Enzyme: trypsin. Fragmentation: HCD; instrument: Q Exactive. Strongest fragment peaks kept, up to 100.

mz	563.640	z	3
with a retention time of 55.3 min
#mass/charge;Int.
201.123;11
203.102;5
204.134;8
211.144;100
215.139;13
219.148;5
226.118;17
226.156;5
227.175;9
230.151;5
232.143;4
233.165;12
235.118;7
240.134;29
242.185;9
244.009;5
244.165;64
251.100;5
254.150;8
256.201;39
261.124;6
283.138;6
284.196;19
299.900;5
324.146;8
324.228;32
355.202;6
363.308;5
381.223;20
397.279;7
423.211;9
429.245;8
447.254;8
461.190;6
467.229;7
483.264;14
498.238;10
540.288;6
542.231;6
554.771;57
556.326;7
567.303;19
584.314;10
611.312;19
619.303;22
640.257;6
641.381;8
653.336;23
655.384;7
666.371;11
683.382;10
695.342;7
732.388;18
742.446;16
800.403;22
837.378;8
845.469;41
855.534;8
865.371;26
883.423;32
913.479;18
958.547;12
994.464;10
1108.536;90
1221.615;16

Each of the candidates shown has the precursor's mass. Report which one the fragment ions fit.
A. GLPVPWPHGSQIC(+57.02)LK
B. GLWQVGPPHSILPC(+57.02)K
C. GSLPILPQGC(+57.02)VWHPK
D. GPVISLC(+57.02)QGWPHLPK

The answer is C, GSLPILPQGC(+57.02)VWHPK. Matched b and y ions per candidate: 0 for A, 1 for B, 9 for C and 2 for D.

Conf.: confident
Peak identities: [(226.156, "y2-H2O"), (230.151, "a3"), (240.134, "b3-H2O"), (244.165, "y2"), (283.138, "int PQG"), (324.228, "int LPI"), (381.223, "y3"), (423.211, "int VWH"), (554.771, "y9 2+"), (567.303, "y4"), (611.312, "y10 2+"), (666.371, "y5"), (883.423, "y7"), (994.464, "y8-NH3"), (1108.536, "y9"), (1221.615, "y10")]